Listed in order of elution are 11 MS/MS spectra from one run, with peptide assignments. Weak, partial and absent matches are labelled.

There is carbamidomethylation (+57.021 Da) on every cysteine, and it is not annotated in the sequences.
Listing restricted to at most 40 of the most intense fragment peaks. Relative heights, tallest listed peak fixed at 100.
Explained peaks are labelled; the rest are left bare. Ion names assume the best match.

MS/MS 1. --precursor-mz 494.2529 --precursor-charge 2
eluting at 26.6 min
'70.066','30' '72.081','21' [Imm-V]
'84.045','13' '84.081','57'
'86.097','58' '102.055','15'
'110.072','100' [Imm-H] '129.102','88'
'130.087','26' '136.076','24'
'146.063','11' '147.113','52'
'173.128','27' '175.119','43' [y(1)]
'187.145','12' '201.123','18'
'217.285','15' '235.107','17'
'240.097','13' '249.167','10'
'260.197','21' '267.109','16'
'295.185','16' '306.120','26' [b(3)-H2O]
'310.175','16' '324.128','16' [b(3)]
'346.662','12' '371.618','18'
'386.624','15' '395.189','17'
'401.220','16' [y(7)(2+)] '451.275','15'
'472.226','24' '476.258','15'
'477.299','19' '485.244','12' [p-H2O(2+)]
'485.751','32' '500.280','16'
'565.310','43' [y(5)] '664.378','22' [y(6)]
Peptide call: (+42.01)-GSHVFTAAR
Certainty: 60%

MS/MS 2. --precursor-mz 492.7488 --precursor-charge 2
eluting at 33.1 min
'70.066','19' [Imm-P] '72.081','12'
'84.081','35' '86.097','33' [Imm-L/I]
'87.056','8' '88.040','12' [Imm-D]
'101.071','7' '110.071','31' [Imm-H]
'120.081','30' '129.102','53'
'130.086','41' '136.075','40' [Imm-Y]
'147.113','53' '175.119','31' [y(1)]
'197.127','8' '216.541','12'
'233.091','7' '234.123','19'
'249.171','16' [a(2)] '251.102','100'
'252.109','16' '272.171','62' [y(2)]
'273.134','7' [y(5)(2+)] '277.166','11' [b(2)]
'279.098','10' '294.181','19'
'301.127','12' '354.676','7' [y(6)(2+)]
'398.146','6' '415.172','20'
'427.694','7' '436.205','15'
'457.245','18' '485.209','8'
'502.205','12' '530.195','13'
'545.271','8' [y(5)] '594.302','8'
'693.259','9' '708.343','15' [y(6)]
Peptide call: (+26.02)-LHYGTDPR
Certainty: 70%

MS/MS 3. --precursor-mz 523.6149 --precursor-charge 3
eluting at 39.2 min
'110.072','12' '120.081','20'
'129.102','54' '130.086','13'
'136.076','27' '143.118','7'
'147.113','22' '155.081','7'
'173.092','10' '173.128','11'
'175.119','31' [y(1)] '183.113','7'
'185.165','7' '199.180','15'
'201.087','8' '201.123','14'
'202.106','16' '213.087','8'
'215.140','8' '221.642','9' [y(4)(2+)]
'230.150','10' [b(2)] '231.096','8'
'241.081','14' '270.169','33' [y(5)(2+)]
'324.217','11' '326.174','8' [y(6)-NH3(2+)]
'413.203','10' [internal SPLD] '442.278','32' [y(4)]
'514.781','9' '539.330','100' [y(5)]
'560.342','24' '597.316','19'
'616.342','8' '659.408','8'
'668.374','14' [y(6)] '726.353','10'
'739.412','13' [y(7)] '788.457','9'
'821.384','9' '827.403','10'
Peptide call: TKSPLDSTAEPPAVR
Certainty: 90%

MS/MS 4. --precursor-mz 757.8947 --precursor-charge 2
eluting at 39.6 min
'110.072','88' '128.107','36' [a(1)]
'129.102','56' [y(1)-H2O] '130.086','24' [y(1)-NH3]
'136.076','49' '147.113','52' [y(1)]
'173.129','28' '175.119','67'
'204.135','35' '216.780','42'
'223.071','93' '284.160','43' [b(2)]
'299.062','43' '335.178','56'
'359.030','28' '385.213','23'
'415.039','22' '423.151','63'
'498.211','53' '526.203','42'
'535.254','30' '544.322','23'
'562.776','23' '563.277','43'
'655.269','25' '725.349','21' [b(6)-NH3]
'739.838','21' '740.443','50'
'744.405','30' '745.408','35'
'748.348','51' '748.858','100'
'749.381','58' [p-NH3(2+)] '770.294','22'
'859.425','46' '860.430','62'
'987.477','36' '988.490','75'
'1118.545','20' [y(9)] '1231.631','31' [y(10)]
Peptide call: (+42.01)-LQLESEREQNVK
Certainty: 35%

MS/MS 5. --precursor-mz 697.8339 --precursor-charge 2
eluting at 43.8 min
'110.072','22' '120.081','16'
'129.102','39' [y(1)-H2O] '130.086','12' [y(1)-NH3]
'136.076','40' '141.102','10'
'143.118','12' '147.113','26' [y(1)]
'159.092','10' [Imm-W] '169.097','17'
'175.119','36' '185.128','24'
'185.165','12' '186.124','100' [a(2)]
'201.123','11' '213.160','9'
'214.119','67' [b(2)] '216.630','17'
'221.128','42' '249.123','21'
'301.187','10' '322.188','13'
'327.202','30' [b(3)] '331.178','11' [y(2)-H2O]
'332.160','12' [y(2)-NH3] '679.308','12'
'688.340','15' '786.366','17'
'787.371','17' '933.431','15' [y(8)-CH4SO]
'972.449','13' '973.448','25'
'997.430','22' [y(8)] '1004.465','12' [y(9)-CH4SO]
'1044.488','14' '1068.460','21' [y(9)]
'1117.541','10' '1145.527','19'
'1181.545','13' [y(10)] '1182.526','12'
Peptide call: NVLAGEVEM(+15.99)SW(+15.99)K
Certainty: 40%

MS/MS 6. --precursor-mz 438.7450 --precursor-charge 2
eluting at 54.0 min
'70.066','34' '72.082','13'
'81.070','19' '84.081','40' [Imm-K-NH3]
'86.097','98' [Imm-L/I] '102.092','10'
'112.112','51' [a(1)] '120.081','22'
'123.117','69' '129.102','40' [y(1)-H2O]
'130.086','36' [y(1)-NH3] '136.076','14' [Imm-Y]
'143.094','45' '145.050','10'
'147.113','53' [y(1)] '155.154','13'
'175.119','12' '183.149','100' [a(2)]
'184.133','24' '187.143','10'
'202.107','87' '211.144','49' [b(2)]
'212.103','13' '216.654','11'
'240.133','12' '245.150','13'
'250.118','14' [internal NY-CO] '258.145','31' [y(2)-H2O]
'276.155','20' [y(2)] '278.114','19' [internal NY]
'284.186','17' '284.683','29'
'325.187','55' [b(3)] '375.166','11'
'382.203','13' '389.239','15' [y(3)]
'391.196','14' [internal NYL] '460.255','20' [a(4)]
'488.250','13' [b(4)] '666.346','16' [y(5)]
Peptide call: (+26.02)-LANYLEK
Certainty: 90%

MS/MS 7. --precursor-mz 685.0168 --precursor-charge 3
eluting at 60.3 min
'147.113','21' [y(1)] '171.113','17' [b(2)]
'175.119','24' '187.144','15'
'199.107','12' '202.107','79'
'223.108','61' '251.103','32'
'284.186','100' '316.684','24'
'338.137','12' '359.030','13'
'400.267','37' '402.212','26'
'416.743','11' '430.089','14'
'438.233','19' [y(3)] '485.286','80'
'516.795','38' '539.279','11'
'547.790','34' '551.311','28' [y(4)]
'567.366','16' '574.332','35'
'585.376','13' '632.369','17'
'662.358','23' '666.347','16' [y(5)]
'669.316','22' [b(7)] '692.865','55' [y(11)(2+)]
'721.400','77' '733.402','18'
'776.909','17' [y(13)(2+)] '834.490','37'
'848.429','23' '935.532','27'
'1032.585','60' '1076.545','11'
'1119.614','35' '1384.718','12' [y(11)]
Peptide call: LGQSDPAPLQH(+15.99)QVDIYQK
Certainty: 30%
Not ruled out: LGQSDPAP(+15.99)LQHQVDIYQK (prob. 5%)
Localization is not certain.

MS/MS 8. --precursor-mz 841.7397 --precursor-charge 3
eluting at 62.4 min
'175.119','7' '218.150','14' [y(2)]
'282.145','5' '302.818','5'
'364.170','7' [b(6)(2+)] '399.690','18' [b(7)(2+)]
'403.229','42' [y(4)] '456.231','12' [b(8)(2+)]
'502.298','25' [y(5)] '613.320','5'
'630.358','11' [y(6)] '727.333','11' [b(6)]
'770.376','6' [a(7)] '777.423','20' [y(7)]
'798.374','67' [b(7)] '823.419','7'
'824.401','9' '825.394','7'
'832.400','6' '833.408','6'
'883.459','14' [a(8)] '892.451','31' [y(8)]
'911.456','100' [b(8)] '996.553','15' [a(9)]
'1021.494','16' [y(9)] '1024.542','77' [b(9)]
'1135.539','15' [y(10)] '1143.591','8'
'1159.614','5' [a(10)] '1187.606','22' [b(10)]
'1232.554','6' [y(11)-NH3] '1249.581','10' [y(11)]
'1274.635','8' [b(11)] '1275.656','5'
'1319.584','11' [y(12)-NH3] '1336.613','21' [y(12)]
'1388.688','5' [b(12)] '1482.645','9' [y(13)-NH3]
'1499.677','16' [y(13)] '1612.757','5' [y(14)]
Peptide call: (+42.01)-TSRPENAIIYSNNEDFQVGQAK
Certainty: 80%

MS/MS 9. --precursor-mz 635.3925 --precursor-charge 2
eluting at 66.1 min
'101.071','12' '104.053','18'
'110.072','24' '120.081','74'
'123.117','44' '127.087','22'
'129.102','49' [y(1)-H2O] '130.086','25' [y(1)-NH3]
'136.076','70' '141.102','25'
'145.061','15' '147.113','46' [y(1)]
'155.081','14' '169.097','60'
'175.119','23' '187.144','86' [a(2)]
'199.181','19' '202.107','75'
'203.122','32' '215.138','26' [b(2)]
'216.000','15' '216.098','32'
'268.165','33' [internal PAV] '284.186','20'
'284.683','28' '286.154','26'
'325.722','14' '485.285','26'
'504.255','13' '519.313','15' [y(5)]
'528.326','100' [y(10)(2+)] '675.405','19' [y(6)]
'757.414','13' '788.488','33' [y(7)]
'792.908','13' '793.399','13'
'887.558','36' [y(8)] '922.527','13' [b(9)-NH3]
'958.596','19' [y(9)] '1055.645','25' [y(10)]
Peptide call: TLPAVLK(+27.99)STALK
Certainty: 80%
Not ruled out: TLPAVLKS(+27.99)TALK (prob. 5%)
Localization is not certain.

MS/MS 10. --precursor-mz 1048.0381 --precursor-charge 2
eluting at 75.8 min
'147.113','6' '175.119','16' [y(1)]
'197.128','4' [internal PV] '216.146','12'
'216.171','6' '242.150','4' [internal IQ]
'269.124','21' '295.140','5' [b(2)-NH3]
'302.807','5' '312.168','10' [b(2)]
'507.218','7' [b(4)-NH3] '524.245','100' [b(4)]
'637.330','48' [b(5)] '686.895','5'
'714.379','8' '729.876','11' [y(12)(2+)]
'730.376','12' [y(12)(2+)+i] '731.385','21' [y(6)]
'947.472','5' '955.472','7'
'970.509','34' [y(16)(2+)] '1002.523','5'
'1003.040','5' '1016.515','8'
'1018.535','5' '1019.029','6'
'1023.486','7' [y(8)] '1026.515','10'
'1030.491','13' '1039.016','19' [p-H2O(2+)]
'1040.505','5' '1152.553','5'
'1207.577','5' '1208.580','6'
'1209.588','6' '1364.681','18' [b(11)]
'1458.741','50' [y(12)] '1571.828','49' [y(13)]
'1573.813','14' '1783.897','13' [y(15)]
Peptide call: (+26.02)-ERPDLPPIQYEPVLCSR
Certainty: 40%

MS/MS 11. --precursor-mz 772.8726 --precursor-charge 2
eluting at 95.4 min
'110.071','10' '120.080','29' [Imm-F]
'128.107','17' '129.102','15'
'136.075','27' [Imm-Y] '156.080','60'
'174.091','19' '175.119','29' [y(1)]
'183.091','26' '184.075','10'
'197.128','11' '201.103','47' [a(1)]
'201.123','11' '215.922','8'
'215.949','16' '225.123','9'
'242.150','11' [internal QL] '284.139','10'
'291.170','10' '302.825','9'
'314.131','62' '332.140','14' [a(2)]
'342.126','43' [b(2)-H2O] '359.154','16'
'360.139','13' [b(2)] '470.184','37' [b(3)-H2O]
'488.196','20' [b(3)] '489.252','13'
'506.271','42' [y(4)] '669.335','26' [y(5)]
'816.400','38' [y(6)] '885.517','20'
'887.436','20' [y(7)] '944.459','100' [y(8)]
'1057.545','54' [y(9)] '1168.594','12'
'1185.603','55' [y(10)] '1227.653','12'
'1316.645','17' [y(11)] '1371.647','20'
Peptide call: (+42.01)-WMQLGAFYPFSR
Certainty: 85%

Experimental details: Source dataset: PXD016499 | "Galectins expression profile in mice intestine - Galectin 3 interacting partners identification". The origin of the sample is Mus musculus. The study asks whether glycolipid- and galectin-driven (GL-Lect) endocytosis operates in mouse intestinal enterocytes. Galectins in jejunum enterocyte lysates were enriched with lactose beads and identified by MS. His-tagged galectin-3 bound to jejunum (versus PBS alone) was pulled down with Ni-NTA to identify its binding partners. Sample conditions: strain: C57BL/6; material: jejunum enterocytes. Proteins were cut into peptides with trypsin. Fragmentation was carried out by HCD.